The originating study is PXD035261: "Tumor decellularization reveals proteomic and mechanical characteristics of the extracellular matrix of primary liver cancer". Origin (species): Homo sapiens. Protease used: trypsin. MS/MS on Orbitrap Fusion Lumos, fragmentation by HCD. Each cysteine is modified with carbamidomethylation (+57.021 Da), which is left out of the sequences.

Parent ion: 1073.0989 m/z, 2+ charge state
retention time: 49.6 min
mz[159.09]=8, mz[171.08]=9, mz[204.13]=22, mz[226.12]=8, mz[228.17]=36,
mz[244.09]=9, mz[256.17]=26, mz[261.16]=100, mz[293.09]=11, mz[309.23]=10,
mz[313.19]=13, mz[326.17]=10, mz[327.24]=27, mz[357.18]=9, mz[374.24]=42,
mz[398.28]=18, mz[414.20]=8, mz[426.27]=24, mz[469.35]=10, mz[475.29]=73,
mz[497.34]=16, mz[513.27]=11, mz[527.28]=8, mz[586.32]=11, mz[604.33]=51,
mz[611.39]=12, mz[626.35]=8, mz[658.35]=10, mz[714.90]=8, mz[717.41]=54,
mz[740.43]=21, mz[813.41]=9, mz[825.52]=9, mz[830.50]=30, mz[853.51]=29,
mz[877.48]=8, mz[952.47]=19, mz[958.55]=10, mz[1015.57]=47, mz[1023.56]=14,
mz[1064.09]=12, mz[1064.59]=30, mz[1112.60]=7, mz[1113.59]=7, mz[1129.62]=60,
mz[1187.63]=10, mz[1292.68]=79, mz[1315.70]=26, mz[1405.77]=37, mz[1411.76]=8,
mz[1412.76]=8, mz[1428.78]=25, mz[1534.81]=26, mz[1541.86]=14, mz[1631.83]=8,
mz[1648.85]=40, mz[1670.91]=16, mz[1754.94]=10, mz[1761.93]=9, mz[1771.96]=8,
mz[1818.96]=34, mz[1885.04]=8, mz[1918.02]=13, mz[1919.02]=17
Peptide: VKVGLNELYNGQILETIGGK, confident
Modifications: none; Chemical formula: C96H161N25O30; Calculated mass: 2144.1841 Da; Bonds covered: 18 of 19; Precursor neutral mass: 2144.183 Da; Order not shown by the fragments: G19-K20
Identified fragments: {"204.13": "y2", "261.16": "y3", "374.24": "y4", "475.29": "y5", "604.33": "y6", "717.41": "y7", "830.50": "y8", "958.55": "y9", "1015.57": "y10", "1129.62": "y11", "1292.68": "y12", "1405.77": "y13", "1534.81": "y14", "1648.85": "y15", "1761.93": "y16", "1818.96": "y17", "1918.02": "y18", "1023.56": "y19^2", "228.17": "b2", "327.24": "b3", "497.34": "b5", "611.39": "b6", "740.43": "b7", "853.51": "b8", "1315.70": "b12", "658.35": "b12^2", "1428.78": "b13", "714.90": "b13^2", "1541.86": "b14", "1670.91": "b15", "1771.96": "b16", "1885.04": "b17", "586.32": "y6-H2O", "1631.83": "y15-NH3", "309.23": "b3-H2O", "1113.59": "b10-NH3", "1411.76": "b13-NH3", "1754.94": "b16-NH3", "877.48": "b16-H2O^2", "469.35": "a5", "825.52": "a8", "1064.09": "p-H2O^2", "1064.59": "p-NH3^2", "244.09": "NE internal", "357.18": "LNE internal", "398.28": "KVGL internal", "414.20": "GLNE internal", "1412.76": "b13-NH3 iso1", "1919.02": "y18 iso1"}